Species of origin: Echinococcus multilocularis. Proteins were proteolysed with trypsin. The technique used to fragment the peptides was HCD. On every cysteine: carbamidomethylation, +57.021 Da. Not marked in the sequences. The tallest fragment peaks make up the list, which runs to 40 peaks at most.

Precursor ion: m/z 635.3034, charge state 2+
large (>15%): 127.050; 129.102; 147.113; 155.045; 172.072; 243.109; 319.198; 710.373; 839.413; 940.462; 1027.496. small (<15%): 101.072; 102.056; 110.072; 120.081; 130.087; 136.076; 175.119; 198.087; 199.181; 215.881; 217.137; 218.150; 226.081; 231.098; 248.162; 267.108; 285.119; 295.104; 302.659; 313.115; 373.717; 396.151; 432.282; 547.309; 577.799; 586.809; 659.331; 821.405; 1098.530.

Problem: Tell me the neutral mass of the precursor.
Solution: 1268.592 Da, i.e. (m/z − 1.00728) × 2.

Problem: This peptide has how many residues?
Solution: Its length is 12 residues.

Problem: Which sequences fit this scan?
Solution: GNASTEYDLTAK
Conf.: 99%

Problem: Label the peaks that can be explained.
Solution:
- 102.056: imm(E)
- 129.102: y1-18
- 130.087: y1-17
- 136.076: imm(Y)
- 147.113: y1
- 155.045: b2-17
- 172.072: b2
- 218.150: y2
- 226.081: b3-17
- 231.098: TE internal
- 243.109: b3
- 313.115: b4-17
- 319.198: y3
- 432.282: y4
- 547.309: y5
- 710.373: y6
- 821.405: y7-18
- 839.413: y7
- 940.462: y8
- 1027.496: y9
- 1098.530: y10